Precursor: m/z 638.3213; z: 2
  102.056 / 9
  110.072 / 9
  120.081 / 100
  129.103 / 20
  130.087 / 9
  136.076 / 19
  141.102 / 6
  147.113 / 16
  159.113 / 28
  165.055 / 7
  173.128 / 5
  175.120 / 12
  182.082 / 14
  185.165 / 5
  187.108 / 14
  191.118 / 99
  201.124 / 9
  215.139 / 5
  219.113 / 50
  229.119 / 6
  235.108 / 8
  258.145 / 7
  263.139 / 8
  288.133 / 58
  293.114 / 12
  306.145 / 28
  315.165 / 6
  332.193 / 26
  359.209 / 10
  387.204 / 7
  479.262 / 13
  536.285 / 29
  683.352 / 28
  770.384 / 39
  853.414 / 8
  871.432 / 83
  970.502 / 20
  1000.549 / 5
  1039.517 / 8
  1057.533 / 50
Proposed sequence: AFSVTSFGFGQK
P(correct): 99%
Formula: C60H86N14O17
Bonds covered: 9 of 11
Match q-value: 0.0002
Source protein: Fatty acid synthase subunit alpha (SMACR_00841, A0A8S8ZM27)
Organism: Sordaria macrospora
Precursor neutral mass: 1274.628 Da
Order taken from the database: A1-F2, G10-Q11
Ion assignments:
| m/z | ion |
|---|---|
| 120.08 | imm. F |
| 191.12 | a2 |
| 871.43 | y8 |
| 288.13 | b3-H2O |
| 1057.53 | y10 |
| 219.11 | b2 |
| 770.38 | y7 |
| 536.29 | y5 |
| 683.35 | y6 |
| 306.15 | b3 |
| 159.11 | internal SV-CO |
| 332.19 | y3 |
| 129.10 | y1-H2O |
| 970.50 | y9 |
| 147.11 | y1 |
| 187.11 | internal SV |
| 479.26 | y4 |
| 201.12 | internal VT |
| 130.09 | y1-NH3 |
| 235.11 | internal FS |
| 853.41 | y8-H2O |
| 1039.52 | y10-H2O |
| 258.15 | y2-NH3 |
| 387.20 | b4-H2O |
| 315.17 | y3-NH3 |
| 173.13 | internal VT-CO |

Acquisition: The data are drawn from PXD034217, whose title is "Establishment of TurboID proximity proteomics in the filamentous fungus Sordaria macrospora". The sample was obtained from Sordaria macrospora. Sample conditions: material: mycelium; medium: Sordaria Westergaard's medium with 50 nM biotin and 40 mg/L arginine; time: 4 days growth; treatment: biotin boost 10 µM, 30 min; extract: biotin affinity purification (Strep-Tactin). Proteins were digested with trypsin. The instrument used was Q Exactive HF. Multiply charged fragments may be listed at their singly charged m/z, since the data were charge-deconvoluted.